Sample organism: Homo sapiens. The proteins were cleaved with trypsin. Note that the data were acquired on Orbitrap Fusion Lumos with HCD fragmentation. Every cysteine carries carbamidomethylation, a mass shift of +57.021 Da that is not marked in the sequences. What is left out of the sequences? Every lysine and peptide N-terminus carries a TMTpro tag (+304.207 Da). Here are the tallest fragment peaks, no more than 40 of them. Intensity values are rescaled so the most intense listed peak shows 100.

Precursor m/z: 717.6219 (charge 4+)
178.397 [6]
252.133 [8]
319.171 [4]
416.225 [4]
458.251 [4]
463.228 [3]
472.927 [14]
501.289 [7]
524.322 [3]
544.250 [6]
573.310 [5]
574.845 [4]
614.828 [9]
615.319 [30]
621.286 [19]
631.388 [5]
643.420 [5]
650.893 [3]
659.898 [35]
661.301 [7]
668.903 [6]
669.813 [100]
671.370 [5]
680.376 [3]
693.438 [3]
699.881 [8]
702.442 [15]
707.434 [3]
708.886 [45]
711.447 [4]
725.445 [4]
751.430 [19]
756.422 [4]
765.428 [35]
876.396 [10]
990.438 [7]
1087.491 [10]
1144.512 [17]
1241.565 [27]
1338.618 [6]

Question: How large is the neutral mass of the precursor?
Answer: That works out to 2866.458 Da: (m/z − 1.00728) × 4.

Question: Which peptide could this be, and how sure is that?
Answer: RLS(+79.97)GPLHTLGIPPGPNCTPAQGSR, probability 99%

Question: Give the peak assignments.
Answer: 669.813 -> y13^2+ | 708.886 -> b10^2+ | 659.898 -> b10-H3PO4^2+ | 765.428 -> b11^2+ | 615.319 -> y6 | 1241.565 -> y12 | 621.286 -> y12^2+ | 1144.512 -> y11 | 472.927 -> b10^3+ | 876.396 -> y8 | 1087.491 -> y10 | 614.828 -> b8-H2O^2+ | 252.133 -> internal PPG | 699.881 -> b10-H2O^2+ | 990.438 -> y9 | 661.301 -> y13-NH3^2+ | 544.250 -> y10^2+ | 1338.618 -> y13 | 643.420 -> b3-H3PO4 | 573.310 -> b7^2+ | 671.370 -> b9-H2O^2+ | 631.388 -> b9-H3PO4^2+ | 574.845 -> b8-H3PO4^2+ | 756.422 -> b11-H2O^2+ | 319.171 -> y3 | 416.225 -> b8^3+ | 680.376 -> b9^2+ | 524.322 -> b7-H3PO4^2+ | 463.228 -> internal PPGPN

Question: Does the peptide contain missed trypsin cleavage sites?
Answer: Missed cleavages: 1; C-terminal to R1.

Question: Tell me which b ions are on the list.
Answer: b7, b8, b9, b10 and b11.

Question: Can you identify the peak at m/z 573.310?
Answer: m/z 573.310 represents b7^2+, namely the first 7 residues (RLSGPLH), charge 2+.

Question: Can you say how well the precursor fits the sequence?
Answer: The error is -0.5 ppm relative to the theoretical m/z of 717.6222.